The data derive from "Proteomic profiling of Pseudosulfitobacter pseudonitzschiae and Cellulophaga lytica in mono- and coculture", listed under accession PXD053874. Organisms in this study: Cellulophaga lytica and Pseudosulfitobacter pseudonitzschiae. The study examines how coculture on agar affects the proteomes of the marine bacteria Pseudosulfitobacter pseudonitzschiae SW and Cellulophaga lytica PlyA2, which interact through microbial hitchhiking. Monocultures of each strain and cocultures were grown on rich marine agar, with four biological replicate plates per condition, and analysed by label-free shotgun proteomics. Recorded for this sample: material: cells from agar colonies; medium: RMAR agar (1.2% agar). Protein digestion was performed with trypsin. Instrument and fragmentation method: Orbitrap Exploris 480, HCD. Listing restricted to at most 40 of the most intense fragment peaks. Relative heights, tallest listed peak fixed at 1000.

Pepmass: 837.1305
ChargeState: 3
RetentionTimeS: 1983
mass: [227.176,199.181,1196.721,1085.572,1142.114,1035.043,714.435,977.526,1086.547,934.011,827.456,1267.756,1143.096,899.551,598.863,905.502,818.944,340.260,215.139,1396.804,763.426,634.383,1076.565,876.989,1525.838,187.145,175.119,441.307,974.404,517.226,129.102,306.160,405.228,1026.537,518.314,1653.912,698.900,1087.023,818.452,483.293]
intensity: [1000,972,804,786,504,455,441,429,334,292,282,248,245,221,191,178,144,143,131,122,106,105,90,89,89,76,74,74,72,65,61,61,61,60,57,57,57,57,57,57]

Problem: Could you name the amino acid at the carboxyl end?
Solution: R, that is, arginine.

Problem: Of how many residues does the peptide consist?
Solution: 24 residues in total.

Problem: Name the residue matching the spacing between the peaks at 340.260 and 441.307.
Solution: The peaks are 101.047 apart, matching threonine (T) with residue mass 101.048.

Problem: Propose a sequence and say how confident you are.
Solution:
#1 LIITDSGGVQEEAPSLGKPVLVMR [99%]

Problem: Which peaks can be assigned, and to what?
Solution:
175.119 y1
187.145 internal IT-28
199.181 a2
215.139 internal IT
227.176 b2
306.160 y2
340.260 b3
405.228 y3
441.307 b4
483.293 internal PSLGK
518.314 y4
598.863 y11^2+
634.383 y12^2+
698.900 y13^2+
714.435 y6
763.426 y14^2+
818.452 y15-18^2+
818.944 y15-17^2+
827.456 y15^2+
876.989 y16^2+
899.551 y8
905.502 y17^2+
934.011 y18^2+
977.526 y19^2+
1035.043 y20^2+
1076.565 y21-18^2+
1085.572 y21^2+
1142.114 y22^2+
1196.721 y11
1267.756 y12
1396.804 y13
1525.838 y14
1653.912 y15

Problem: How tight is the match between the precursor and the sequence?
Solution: The m/z calculates to 837.1280, so the error is +3.0 ppm.

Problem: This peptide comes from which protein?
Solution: UDP-N-acetylglucosamine 2-epimerase (non-hydrolyzing) (Celly_1355, F0RHE1, Cellulophaga lytica), residues 287 to 310 (not unique: other genes encoding it, 1).

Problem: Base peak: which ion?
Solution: Assignment for m/z 227.176: b2, i.e. the first 2 residues (LI), charge 1+.

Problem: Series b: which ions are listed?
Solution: b2, b3 and b4.